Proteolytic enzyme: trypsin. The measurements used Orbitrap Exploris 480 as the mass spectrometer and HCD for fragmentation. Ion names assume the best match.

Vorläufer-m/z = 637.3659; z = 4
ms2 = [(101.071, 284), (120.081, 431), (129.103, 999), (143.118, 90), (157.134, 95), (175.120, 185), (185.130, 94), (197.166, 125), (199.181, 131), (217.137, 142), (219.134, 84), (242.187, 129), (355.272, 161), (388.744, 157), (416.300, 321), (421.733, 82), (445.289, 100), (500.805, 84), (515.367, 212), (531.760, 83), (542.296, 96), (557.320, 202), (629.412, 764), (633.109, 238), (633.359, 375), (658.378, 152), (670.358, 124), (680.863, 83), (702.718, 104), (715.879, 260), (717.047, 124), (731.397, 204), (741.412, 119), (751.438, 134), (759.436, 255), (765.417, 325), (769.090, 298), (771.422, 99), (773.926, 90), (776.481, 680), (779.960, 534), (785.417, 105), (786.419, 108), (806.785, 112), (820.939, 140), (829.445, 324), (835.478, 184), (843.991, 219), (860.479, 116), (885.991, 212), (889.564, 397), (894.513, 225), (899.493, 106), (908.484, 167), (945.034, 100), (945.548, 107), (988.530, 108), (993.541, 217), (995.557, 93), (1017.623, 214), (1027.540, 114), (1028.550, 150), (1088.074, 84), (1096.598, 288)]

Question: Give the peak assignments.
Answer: 175.120 (y1); 416.300 (y3); 515.367 (y4); 629.412 (y5); 776.481 (y6); 388.744 (y6^2); 889.564 (y7); 445.289 (y7^2); 1017.623 (y8); 779.960 (y14^2); 843.991 (y15^2); 894.513 (y16^2); 945.034 (y17^2); 995.557 (y18^2); 1096.598 (y20^2); 731.397 (y20^3); 769.090 (y21^3); 806.785 (y22^3); 242.187 (b2); 355.272 (b3); 658.378 (b6); 759.436 (b7); 860.479 (b8); 988.530 (b9); 715.879 (b14^2); 765.417 (b15^2); 829.445 (b16^2); 885.991 (b17^2); 500.805 (y8-NH3^2); 835.478 (y15-NH3^2); 1088.074 (y20-NH3^2); 741.412 (b7-H2O); 421.733 (b8-H2O^2); 1027.540 (b10-H2O); 820.939 (b16-NH3^2); 633.109 (precursor-NH3^4); 101.071 (immonium Q); 120.081 (immonium F); 633.359 (precursor-NH3^4 M+1)

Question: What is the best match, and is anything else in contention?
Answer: KLISDTTTQGGKEAVQLFNVLKR (high, 99%)

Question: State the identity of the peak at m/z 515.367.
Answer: Identity of m/z 515.367: y4 - the last 4 residues (VLKR), charge 1+.

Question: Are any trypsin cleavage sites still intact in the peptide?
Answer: Total missed: 3 (after K1, K12 and K22).

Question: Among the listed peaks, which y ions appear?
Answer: y1, y3, y4, y5, y6, y7, y8, y14, y15, y16, y17, y18, y20, y21 and y22.